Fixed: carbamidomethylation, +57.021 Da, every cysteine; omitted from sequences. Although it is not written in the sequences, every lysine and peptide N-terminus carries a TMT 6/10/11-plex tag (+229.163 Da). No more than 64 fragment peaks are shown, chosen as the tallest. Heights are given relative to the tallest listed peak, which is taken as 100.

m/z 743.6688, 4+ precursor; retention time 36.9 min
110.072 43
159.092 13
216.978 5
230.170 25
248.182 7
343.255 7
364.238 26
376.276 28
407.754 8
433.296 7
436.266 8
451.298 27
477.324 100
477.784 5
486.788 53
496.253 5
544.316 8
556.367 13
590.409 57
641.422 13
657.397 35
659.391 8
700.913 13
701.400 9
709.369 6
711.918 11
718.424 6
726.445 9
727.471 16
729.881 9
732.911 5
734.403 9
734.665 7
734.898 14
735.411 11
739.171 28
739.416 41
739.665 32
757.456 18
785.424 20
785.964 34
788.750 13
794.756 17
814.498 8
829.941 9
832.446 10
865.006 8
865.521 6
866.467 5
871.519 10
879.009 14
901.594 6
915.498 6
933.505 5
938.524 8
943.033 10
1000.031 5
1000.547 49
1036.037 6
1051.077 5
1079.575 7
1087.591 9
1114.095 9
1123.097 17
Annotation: 376.276: y1 +K; 477.324: y2 +T; 590.409: y3 +I; 727.471: y4 +H; 364.238: y4++; 814.498: y5 +S; 407.754: y5++; 871.519: y6 +G; 436.266: y6++; 486.788: y7++ +T; 1087.591: y8 +D; 729.881: y11++ +GWQ; 829.941: y13++ +SL; 1036.037: y17++; 901.594: b4; 451.298: b4++; 657.397: b8++; 700.913: b9++ +S; 757.456: b10++ +L; 785.964: b11++ +G; 879.009: b12++ +W; 943.033: b13++ +Q; 1000.547: b14++ +D; 1051.077: b15++ +T; 1079.575: b16++ +G; 1123.097: b17++ +S; 794.756: b18+++ +H; 832.446: b19+++ +I; 477.784: y7-H2O++; 1114.095: b17-H2O++; 739.171: precursor-H2O++++; 739.416: precursor-NH3++++; 110.072: imm. H; 159.092: imm. W; 230.170: intact tag; 739.665: precursor-NH3++++ M+1
Ranked matches: {"SQVKP[+15.9949]IADSLGWQDTGSHITK": 0.50}
Measured neutral mass: 2970.646 Da

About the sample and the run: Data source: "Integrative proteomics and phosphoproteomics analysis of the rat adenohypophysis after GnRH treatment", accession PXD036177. The sample was obtained from Rattus norvegicus. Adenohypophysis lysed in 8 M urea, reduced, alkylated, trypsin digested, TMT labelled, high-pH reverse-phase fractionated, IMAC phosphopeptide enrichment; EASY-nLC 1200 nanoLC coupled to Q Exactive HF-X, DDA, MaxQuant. Conditions of this sample: material: adenohypophysis; multiplexed conditions: negative control and GnRH (gonadorelin) treated. Proteins were digested with trypsin. The method of fragmentation was HCD.